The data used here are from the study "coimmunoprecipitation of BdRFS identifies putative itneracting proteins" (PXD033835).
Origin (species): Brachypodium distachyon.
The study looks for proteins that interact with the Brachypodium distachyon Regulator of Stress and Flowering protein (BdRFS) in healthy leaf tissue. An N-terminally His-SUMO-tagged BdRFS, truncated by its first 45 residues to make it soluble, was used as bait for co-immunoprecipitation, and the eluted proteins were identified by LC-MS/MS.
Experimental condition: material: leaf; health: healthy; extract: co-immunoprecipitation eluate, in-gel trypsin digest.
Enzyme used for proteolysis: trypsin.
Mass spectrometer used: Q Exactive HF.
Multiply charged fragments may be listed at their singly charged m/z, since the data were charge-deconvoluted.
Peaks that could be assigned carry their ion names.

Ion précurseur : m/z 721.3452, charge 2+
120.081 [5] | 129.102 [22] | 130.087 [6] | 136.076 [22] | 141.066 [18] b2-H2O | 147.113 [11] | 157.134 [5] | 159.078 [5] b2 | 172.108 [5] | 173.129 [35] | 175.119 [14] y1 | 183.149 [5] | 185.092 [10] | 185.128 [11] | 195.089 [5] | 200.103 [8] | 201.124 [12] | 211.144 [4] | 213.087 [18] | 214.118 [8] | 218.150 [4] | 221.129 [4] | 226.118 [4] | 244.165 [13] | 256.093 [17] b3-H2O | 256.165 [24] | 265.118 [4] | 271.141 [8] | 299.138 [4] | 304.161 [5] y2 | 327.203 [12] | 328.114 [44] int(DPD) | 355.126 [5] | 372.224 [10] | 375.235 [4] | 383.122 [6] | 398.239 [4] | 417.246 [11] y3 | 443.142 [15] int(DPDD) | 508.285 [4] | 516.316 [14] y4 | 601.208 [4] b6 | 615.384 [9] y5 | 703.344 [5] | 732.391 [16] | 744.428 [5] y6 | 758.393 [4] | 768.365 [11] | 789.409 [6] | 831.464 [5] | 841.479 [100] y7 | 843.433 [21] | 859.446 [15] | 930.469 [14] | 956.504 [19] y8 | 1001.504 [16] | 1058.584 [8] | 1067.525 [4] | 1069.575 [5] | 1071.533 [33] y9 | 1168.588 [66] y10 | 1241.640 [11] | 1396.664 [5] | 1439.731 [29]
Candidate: GTDPDDPEVVLER
ID confidence: secure
Mods: none; Elemental formula: C60H96N16O25; Theoretical neutral mass: 1440.6733 Da; Matched intensity: 44%; Protein match: Elongation factor G, chloroplastic (LOC100820968, A0A0Q3E7E5); Location: 361-373; Species: Brachypodium distachyon; Neutral mass: 1440.676 Da; Residues the ladder does not order: G1-T2